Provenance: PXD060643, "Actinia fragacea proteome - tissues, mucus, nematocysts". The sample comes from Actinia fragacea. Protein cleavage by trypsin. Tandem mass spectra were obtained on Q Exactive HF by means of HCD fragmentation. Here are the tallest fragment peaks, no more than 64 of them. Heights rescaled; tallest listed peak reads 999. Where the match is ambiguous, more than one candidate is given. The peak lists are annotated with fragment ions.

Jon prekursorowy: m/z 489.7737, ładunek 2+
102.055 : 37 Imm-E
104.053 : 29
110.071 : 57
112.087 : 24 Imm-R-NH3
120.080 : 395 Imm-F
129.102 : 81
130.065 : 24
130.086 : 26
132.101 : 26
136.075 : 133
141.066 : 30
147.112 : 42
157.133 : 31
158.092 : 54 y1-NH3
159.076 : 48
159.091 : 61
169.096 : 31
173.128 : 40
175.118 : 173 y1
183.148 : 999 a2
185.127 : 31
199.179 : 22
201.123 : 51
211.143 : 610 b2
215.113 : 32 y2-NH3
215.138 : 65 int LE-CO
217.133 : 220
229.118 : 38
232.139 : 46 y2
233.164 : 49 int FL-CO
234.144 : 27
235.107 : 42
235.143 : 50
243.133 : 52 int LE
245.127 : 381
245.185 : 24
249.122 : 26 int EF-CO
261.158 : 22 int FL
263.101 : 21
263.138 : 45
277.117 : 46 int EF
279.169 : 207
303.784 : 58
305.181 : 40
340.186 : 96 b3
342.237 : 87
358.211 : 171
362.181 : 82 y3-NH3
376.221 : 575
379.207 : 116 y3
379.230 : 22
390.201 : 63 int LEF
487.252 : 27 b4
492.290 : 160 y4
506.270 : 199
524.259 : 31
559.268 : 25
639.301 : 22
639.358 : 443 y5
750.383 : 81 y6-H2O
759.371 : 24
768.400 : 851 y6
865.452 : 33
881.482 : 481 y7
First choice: PLEFLFGR
Probability: 0.99
Close rivals: -
Intensity explained: 62%; Backbone bonds with an ion: 7 of 7; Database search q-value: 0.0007; Neutral mass: 977.533 Da; Order taken from the database: none